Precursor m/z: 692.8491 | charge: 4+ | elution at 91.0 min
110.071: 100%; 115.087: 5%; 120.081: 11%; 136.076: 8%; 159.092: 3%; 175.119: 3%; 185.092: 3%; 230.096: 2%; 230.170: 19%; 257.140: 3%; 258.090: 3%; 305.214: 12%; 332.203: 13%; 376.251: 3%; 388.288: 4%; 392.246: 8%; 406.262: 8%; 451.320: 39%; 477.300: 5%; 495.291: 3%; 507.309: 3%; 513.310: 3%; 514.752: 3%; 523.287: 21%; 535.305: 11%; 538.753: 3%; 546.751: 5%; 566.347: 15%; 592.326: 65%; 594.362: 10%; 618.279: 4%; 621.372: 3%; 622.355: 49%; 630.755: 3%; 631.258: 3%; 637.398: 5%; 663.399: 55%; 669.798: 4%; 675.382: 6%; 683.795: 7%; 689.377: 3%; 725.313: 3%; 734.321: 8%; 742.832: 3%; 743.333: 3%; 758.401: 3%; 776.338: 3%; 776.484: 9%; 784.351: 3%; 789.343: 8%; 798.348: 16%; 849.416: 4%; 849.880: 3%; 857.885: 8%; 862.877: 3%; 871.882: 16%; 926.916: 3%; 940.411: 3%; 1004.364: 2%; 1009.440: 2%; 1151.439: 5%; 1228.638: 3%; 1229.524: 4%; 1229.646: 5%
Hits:
  (tmtpro)-TADPC(cam)C(cam)YGHTQFHLLPDK(tmtpro) (almost certain, 99%)
Modifications: a TMTpro tag on the N-terminus, carbamidomethylation on C5, carbamidomethylation on C6 and a TMTpro tag on K18
Molecular formula: C110[13C]14H188N28[15N]4O35S2
Mass error: -1.2 ppm
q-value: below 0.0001
Protein: Large ribosomal subunit protein mL65 (MRPS30, Q9NP92)
Protein positions: 288-305
Observed mass: 2767.367 Da
Fragment matches:
y1: 451.320
y2: 566.347
y3: 663.399
y3 2+: 332.203
y4: 776.484
b1: 406.262
b2: 477.300
b3: 592.326
b4: 689.377
b5: 849.416
b6: 1009.440
b8: 1229.524
b9 2+: 683.795
b10 2+: 734.321
b11 2+: 798.348
b12 2+: 871.882
b13 2+: 940.411
b10-H2O 2+: 725.313
b11-H2O 2+: 789.343
b12-H2O 2+: 862.877
int(PC(cam)-CO): 230.096
int(PC(cam)): 258.090
imm. H: 110.071
imm. F: 120.081
imm. Y: 136.076
intact tag: 305.214

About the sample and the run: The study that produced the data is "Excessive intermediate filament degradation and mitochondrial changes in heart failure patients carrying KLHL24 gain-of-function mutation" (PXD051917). Sample species: Homo sapiens. Proteins were cut into peptides with trypsin. Acquired on Orbitrap Exploris 480 with HCD.